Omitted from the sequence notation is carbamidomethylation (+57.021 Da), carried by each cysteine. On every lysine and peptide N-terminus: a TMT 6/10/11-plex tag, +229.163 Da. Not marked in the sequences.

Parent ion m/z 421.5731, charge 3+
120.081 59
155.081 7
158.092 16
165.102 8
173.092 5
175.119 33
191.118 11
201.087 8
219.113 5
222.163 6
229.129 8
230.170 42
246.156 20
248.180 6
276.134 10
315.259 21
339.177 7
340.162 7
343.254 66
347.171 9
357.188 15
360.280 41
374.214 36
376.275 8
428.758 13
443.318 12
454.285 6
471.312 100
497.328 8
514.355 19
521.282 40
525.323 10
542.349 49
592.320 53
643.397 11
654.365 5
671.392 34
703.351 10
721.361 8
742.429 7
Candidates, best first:
* LQAEAFQAR (prob. 99%)
Modifications: only the fixed ones | Formula: C53[13C]4H92N15[15N]O16 | Monoisotopic mass: 1261.6982 Da | Mass error: -0.6 ppm | Matched intensity: 87% | Protein's organism: Homo sapiens | Residues the ladder does not order: none
Peaks accounted for: imm F 120.081, y1-NH3+ 158.092, AE-CO internal 173.092, y1+ 175.119, AF-CO internal 191.118, AE internal 201.087, AF internal 219.113, y2-NH3+ 229.129, cleaved tag 230.170, y2+ 246.156, FQ internal 276.134, a1+ 315.259, b1+ 343.254, AFQ internal 347.171, y3-NH3+ 357.188, y3+ 374.214, a2+ 443.318, b2-NH3+ 454.285, b2+ 471.312, a3+ 514.355, y4+ 521.282, b3-NH3+ 525.323, b3+ 542.349, y5+ 592.320, a4+ 643.397, b4-NH3+ 654.365, b4+ 671.392, y6-H2O+ 703.351, y6+ 721.361, b5+ 742.429

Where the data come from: The sample analysed here came from Homo sapiens. The protease used was trypsin. Fragmentation was carried out by HCD, with Q Exactive as the instrument.